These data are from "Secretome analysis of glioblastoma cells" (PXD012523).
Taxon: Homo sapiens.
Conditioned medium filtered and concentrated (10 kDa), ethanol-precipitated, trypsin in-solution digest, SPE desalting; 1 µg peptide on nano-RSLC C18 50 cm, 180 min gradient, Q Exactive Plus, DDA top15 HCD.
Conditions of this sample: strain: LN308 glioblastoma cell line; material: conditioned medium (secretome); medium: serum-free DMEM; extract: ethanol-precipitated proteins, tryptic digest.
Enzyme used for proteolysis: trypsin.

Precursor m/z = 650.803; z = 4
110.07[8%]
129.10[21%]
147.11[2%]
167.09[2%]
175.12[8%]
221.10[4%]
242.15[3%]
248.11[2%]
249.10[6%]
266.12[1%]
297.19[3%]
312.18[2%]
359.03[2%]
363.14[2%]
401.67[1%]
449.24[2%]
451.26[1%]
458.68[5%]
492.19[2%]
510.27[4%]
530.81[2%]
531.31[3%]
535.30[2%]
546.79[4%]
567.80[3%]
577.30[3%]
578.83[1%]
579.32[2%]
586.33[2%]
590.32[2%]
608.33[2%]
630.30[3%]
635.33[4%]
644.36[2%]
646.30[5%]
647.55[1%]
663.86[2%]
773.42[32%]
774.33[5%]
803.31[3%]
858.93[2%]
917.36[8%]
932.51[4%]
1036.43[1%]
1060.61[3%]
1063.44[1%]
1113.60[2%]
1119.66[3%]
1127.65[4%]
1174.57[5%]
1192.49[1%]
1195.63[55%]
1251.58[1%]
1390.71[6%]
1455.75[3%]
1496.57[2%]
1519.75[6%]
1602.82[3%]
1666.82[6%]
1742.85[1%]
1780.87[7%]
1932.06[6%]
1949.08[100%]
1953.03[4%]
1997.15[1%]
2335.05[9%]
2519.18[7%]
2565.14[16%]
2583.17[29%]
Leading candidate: QHNESSHNFESM(ox)SPAKPVQHHR (prob. 99%)
Formula: C108H162N38O36S
Calculated mass: 2599.1735 Da
Share of listed intensity explained: 30%
Bonds covered: 13 of 21
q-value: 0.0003
Measured neutral mass: 2599.183 Da
Peak assignments: 110.07 (H immonium) | 175.12 (y1) | 248.11 (b2-H2O) | 249.10 (b2-NH3) | 266.12 (b2) | 297.19 (internal-PAK) | 312.18 (y2) | 363.14 (b3-NH3) | 401.67 (b7-H2O^2+) | 449.24 (y3) | 451.26 (y7^2+) | 458.68 (b8-H2O^2+) | 492.19 (b4-NH3) | 535.30 (y9^2+) | 577.30 (y4) | 578.83 (y10^2+) | 646.30 (parent-H2O^4+) | 773.42 (y6) | 803.31 (b7-NH3) | 917.36 (b8-NH3) | 1063.44 (b9-H2O) | 1192.49 (b10-H2O) | 1390.71 (y12) | 1455.75 (y13-CH4SO) | 1519.75 (y13) | 1602.82 (y14-CH4SO) | 1666.82 (y14) | 1780.87 (y15) | 2335.05 (y20)